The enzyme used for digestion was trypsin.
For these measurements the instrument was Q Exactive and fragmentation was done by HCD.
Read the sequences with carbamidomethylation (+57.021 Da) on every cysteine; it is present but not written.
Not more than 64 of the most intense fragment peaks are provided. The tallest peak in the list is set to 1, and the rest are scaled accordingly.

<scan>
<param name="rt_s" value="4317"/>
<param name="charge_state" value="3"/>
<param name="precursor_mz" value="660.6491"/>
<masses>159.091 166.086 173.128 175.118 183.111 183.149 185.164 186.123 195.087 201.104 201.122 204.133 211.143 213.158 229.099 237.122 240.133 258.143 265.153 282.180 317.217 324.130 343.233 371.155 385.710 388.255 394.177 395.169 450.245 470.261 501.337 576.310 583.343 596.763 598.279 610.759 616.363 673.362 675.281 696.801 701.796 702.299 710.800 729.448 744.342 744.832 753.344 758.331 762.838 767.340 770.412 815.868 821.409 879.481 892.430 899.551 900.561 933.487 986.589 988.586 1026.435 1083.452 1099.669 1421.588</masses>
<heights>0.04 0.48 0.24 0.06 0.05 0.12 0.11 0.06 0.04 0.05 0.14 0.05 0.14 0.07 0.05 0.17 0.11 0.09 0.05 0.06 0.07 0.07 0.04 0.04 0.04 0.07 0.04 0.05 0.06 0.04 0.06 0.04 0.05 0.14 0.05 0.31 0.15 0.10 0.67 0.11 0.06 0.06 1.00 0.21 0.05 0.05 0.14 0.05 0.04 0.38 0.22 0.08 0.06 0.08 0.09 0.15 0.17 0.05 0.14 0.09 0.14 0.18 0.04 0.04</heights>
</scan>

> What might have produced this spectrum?
  KGDTFSCMVGHEALPLAF: firm

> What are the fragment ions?
y1 = 166.086; y2 = 237.122; b2 = 186.123; b9 = 1026.435; b10 = 1083.452; b11²⁺ = 610.759; b12²⁺ = 675.281; b13²⁺ = 710.800; b14²⁺ = 767.340; b15²⁺ = 815.868; b13-H2O²⁺ = 701.796; b14-H2O²⁺ = 758.331; int. LP-CO = 183.149; int. GH = 195.087; int. LP = 211.143; int. ALP = 282.180; int. GHE = 324.130; int. GHEA = 395.169; b13-H2O²⁺+i = 702.299

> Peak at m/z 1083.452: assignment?
The ion at m/z 1083.452 is b10, corresponding to the first 10 residues (KGDTFSCMVG), charge 1+.

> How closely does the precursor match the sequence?
The m/z should be 660.6500 in theory, so the error is -1.3 ppm.

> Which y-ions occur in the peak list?
y1 and y2.

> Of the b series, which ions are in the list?
b2, b9, b10, b11, b12, b13, b14 and b15.